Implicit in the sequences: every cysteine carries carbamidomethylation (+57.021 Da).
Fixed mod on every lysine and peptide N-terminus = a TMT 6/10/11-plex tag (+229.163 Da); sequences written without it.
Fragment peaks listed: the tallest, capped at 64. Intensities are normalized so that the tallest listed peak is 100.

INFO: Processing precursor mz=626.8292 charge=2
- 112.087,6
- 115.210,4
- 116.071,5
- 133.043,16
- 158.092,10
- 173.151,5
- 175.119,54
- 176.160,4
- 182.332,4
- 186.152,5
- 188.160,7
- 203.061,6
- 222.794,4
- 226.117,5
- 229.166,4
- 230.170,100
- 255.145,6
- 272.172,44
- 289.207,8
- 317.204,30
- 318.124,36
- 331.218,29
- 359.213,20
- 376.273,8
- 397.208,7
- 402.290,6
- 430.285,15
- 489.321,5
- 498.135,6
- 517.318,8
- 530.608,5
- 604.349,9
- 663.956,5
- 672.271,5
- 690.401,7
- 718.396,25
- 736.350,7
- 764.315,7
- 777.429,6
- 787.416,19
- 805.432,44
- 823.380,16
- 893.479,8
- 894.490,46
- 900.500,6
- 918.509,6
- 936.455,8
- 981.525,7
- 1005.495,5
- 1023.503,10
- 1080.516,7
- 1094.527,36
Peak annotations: 112.087 is imm. R-NH3, 133.043 is imm. C(cam), 158.092 is y1-NH3+, 175.119 is y1+, 230.170 is tag ion, 289.207 is a1+, 317.204 is b1+, 318.124 is y2-NH3+, 402.290 is a2+, 430.285 is b2+, 489.321 is a3+, 517.318 is b3+, 604.349 is b4+, 690.401 is a5+, 718.396 is b5+, 736.350 is y6+, 777.429 is a6+, 787.416 is b6-H2O+, 805.432 is b6+, 823.380 is y7+, 900.500 is b7-H2O+, 918.509 is b7+, 936.455 is y8+
Top hit: SLSSNSLCR
Estimated probability: 99%
Molecular formula: C47[13C]4H90N15[15N]O18S
Monoisotopic mass: 1251.6444 Da
Precursor mass error: -0.5 ppm
Intensity explained: 59%
Bonds covered: 8 of 8
Observed mass: 1251.644 Da
Peptide ends: one end was not made by the enzyme
Order not fixed by the main ion series: none

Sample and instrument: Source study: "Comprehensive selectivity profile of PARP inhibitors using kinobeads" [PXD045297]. The sample analysed here came from Homo sapiens. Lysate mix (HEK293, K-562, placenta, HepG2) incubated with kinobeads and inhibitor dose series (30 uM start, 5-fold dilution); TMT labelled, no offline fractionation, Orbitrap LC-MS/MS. Experimental condition: material: lysate mix of HEK293, K-562, HepG2 cells and placenta; method: kinobeads pull-down, TMT labelled. Enzyme: trypsin.